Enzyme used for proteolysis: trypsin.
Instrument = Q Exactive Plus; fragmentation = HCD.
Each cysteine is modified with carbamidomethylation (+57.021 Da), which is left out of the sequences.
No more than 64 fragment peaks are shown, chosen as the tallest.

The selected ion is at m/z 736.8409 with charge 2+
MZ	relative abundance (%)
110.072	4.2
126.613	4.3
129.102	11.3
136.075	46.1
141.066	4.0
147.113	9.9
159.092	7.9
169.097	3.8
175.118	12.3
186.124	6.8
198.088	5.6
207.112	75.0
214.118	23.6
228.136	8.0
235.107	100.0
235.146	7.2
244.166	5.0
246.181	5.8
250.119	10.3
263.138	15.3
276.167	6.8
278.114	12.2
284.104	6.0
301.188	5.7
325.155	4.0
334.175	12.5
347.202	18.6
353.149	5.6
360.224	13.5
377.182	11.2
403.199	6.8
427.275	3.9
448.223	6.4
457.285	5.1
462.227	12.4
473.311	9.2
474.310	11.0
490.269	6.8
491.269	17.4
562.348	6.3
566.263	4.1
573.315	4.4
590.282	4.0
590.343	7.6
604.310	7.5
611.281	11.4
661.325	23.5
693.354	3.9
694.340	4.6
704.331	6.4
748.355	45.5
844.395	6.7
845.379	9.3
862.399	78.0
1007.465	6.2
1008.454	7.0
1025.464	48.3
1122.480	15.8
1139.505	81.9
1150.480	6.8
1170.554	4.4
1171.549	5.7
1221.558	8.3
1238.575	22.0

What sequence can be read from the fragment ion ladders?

The 2+ precursor ion, m/z 736.8409, has neutral mass 1471.667 Da.

We read the y series from the C-terminus, starting from water plus a proton (19.018):
y1 175.118: +156.100 = R
y2 276.167: +101.049 = T
y3 347.202: +71.035 = A
y4 462.227: +115.025 = D
y5 590.282: +128.055 = Q
y6 661.325: +71.043 = A
y7 748.355: +87.030 = S
y8 862.399: +114.044 = N
y9 1025.464: +163.065 = Y
y10 1139.505: +114.041 = N
y11 1238.575: +99.070 = V
From the last y ion to the intact peptide (MH+): 234.10 = a mass that would fit A + Y, or F + S, or H + P

b ladder, starting at 1.007 for a proton, read from the N-terminus:
b2 235.107: +234.100 = a mass that would fit A + Y, or F + S, or H + P
b3 334.175: +99.068 = V
b4 448.223: +114.048 = N
b5 611.281: +163.058 = Y

So far the sequence reads [234.100]VNYNSAQDATR, with masses in place of the unread parts.

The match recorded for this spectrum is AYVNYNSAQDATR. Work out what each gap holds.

234.100 Da is AY, whose residues add up to 234.100.
The peptide's calculated mass is 1471.669 Da.

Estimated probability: 0.99
Peak assignments: 235.11 = b2, 1139.51 = y10, 862.40 = y8, 207.11 = a2, 1025.46 = y9, 136.08 = imm Y, 748.36 = y7, 214.12 = int. VN, 661.33 = y6, 1238.58 = y11, 347.20 = y3, 1122.48 = y10-NH3, 263.14 = int. YV, 334.18 = b3, 462.23 = y4, 175.12 = y1, 278.11 = int. NY, 611.28 = b5, 377.18 = int. YVN, 250.12 = int. NY-CO, 845.38 = y8-NH3, 1221.56 = y11-NH3, 235.15 = int. YV-CO, 186.12 = int. VN-CO, 276.17 = y2, 844.40 = y8-H2O, 448.22 = b4, 590.28 = y5